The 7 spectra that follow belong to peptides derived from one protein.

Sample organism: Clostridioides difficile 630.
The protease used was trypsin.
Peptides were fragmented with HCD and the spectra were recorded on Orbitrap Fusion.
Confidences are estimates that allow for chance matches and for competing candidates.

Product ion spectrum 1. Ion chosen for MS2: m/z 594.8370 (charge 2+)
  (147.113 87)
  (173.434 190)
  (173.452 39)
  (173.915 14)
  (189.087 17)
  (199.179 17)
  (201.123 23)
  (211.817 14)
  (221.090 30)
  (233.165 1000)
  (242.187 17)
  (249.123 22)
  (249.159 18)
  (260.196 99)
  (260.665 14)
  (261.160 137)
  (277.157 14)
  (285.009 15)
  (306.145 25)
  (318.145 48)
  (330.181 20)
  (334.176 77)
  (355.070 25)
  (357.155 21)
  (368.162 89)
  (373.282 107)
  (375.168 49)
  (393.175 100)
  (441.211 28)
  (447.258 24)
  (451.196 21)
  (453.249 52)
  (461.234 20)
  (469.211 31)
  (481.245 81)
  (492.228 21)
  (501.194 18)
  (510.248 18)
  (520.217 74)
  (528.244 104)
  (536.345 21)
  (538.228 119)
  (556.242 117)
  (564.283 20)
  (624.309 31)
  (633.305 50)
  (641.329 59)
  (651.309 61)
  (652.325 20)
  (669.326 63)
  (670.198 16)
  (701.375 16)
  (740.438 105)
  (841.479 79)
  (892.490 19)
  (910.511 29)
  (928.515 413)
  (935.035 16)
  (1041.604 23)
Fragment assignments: y1 at 147.113, int. ST at 189.087, int. IS at 201.123, int. GY at 221.090, a2 at 233.165, y2-H2O at 242.187, int. TF at 249.123, int. YI-CO at 249.159, y2 at 260.196, b2 at 261.160, int. YI at 277.157, int. TFG at 306.145, b3-H2O at 330.181, int. GYI at 334.176, int. FGY at 368.162, y3 at 373.282, int. STFG at 393.175, int. GYII at 447.258, int. TFGY at 469.211, int. FGYI at 481.245, y4 at 536.345, y6 at 740.438, y7 at 841.479, y8-H2O at 910.511, y8 at 928.515, y9 at 1041.604
Best match: FISTFGYIIK
Posterior probability: 99%

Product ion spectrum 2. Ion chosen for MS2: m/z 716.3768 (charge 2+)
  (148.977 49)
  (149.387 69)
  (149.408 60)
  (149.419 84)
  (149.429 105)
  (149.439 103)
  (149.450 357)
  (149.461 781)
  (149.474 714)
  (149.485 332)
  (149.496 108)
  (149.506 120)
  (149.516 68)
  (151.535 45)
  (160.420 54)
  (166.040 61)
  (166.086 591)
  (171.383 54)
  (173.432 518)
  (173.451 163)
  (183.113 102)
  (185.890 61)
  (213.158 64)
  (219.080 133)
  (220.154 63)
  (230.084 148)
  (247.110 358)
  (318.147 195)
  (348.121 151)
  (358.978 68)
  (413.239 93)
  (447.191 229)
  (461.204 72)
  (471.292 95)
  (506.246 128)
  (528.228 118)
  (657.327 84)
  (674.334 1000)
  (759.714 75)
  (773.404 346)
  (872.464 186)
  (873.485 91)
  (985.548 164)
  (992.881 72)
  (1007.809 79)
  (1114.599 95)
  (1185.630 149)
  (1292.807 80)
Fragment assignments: b2-CH4SO at 183.113, b2 at 247.110, b3 at 318.147, int. M[Oxidation]AE at 348.121, int. AEIV at 413.239, b4 at 447.191, int. M[Oxidation]AEI at 461.204, y4 at 506.246, int. PATEE at 528.228, y6 at 674.334, y7 at 773.404, y8 at 872.464, y9 at 985.548, y10 at 1114.599, y11 at 1185.630
Best match: VM[Oxidation]AEIVVPATEEK
Posterior probability: 99%

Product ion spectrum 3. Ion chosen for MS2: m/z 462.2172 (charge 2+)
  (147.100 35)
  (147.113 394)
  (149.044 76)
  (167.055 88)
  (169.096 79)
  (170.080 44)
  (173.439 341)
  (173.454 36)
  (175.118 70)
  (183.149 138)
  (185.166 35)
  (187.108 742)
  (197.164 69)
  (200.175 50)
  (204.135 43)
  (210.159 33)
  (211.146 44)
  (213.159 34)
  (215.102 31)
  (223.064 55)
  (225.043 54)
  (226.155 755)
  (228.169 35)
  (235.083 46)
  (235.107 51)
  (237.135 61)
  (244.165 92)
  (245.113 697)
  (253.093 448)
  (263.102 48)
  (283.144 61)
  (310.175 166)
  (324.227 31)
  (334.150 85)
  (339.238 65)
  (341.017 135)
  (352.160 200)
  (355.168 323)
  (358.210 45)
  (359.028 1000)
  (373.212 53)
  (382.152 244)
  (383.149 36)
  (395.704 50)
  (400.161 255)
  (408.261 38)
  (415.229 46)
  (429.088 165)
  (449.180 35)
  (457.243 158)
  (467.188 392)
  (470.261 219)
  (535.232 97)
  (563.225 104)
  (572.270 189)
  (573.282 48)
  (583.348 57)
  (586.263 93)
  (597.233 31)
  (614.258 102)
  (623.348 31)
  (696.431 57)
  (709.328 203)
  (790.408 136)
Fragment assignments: y1 at 147.113, a2 at 187.108, b2 at 215.102, y2 at 310.175, b3-H2O at 334.150, b3 at 352.160, y5²⁺ at 355.168, int. HDF at 400.161, b4-H2O at 449.180, y3 at 457.243, b4 at 467.188, int. HDFY at 563.225, y4 at 572.270, a5 at 586.263, b5 at 614.258, y5 at 709.328
Best match: DVHDFYK
Posterior probability: 98%

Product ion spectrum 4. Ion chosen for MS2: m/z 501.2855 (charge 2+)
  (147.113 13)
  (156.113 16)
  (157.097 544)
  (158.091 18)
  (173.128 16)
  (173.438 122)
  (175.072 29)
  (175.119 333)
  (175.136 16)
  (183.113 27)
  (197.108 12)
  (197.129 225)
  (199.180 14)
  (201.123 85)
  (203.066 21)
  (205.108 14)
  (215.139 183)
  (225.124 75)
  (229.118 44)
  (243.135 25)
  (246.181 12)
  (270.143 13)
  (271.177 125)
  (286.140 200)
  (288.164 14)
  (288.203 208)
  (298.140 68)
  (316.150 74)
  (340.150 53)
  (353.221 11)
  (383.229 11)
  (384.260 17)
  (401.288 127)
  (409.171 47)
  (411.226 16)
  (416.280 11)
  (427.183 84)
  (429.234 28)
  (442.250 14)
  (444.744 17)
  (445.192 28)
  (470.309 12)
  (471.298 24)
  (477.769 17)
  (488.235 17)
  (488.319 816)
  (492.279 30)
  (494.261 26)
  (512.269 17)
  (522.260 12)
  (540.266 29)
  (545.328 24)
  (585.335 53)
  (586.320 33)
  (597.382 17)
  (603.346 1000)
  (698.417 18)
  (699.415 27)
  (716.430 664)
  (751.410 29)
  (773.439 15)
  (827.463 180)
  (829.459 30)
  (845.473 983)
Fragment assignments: b2 at 157.097, y1-NH3 at 158.091, int. SI-CO at 173.128, int. DS-CO at 175.072, y1 at 175.119, int. SI-H2O at 183.113, int. SI at 201.123, int. DS at 203.066, int. EI-CO at 215.139, int. EI-H2O at 225.124, int. VE at 229.118, int. EI at 243.135, y2-NH3 at 271.177, b3 at 286.140, y2 at 288.203, int. IDS-H2O at 298.140, int. IDS at 316.150, y3-NH3 at 384.260, y3 at 401.288, int. IDSI at 429.234, int. EIDS at 445.192, y4-H2O at 470.309, y4 at 488.319, p-H2O²⁺ at 492.279, y5-H2O at 585.335, y5-NH3 at 586.320, y5 at 603.346, y6-H2O at 698.417, y6 at 716.430, y7 at 845.473
Best match: GVEIDSIIR
Posterior probability: 99%

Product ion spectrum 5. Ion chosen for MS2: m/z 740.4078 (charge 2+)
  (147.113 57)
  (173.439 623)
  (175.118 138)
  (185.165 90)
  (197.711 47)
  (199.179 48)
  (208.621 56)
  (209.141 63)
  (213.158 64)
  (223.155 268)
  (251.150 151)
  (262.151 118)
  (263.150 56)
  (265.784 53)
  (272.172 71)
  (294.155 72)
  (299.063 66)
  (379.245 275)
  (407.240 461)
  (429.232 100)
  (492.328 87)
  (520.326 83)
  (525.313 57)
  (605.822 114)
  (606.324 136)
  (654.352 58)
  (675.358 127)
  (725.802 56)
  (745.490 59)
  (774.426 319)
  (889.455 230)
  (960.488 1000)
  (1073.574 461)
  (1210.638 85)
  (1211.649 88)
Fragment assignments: y1 at 175.118, int. HI-CO at 223.155, int. HI at 251.150, int. GVH at 294.155, a4 at 379.245, b4 at 407.240, a5 at 492.328, b5 at 520.326, y10²⁺ at 605.822, y10²⁺ isotope at 606.324, y5 at 675.358, y6 at 774.426, y7 at 889.455, y8 at 960.488, y9 at 1073.574, y10 at 1210.638, y10 isotope at 1211.649
Best match: LGVHIADVTHYVR
Posterior probability: 99%

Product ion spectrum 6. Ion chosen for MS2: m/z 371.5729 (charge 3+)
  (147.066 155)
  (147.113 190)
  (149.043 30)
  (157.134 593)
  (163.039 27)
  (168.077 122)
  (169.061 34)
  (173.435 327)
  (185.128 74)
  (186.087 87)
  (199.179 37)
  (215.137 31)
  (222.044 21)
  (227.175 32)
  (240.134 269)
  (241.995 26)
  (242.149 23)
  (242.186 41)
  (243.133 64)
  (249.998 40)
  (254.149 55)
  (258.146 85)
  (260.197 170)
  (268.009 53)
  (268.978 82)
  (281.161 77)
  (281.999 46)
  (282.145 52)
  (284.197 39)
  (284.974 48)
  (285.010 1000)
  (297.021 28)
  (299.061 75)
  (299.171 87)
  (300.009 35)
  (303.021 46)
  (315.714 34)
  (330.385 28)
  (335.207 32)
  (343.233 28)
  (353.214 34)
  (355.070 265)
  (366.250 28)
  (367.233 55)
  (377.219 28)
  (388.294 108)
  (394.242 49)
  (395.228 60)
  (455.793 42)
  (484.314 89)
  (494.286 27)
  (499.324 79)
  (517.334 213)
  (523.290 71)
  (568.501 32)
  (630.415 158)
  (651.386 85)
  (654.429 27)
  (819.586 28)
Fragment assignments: y1 at 147.113, a2 at 157.134, b2 at 185.128, y2-H2O at 242.186, y2 at 260.197, int. GII at 284.197, int. LQG at 299.171, y5²⁺ at 315.714, y3 at 388.294, y8-H2O²⁺ at 455.793, int. IIEK at 484.314, y4-H2O at 499.324, y4 at 517.334, y5 at 630.415
Best match: ALQGIIEKIK
Posterior probability: 99%

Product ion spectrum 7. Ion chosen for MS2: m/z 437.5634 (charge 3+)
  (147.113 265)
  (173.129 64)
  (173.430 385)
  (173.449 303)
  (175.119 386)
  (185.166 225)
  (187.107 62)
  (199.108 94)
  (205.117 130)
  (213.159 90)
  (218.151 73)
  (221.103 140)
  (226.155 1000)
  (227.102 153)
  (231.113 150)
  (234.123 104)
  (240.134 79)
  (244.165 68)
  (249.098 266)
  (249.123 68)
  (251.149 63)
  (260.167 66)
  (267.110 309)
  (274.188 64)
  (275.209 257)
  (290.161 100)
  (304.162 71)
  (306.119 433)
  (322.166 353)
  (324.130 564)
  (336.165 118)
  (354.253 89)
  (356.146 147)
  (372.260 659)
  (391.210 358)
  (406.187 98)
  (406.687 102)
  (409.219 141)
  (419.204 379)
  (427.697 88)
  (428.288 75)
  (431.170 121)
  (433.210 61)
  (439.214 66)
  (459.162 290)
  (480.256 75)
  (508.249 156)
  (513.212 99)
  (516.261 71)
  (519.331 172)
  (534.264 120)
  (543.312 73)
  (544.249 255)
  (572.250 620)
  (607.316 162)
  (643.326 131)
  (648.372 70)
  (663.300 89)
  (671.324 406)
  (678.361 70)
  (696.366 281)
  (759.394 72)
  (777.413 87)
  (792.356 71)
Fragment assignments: y1 at 147.113, b2-H2O at 249.098, y4²⁺ at 260.167, b2 at 267.110, y2 at 275.209, b3-H2O at 306.119, b3 at 324.130, y3-H2O at 354.253, int. PEE at 356.146, y3 at 372.260, b4-H2O at 419.204, b5-H2O at 516.261, y4 at 519.331, b5 at 534.264, y5 at 648.372, b6 at 663.300, y6-H2O at 759.394, y6 at 777.413, b7 at 792.356
Best match: EHGLPEEFPKK
Posterior probability: 99%

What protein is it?
Ribonuclease R (rnr, Q185A2).

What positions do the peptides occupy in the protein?
VMAEIVVPATEEK (110-122), GVEIDSIIR (208-216), EHGLPEEFPKK (217-227), LGVHIADVTHYVR (282-294), FISTFGYIIK (488-497), ALQGIIEKIK (507-516), DVHDFYK (611-617).

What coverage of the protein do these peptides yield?
73 of 711 residues (10%).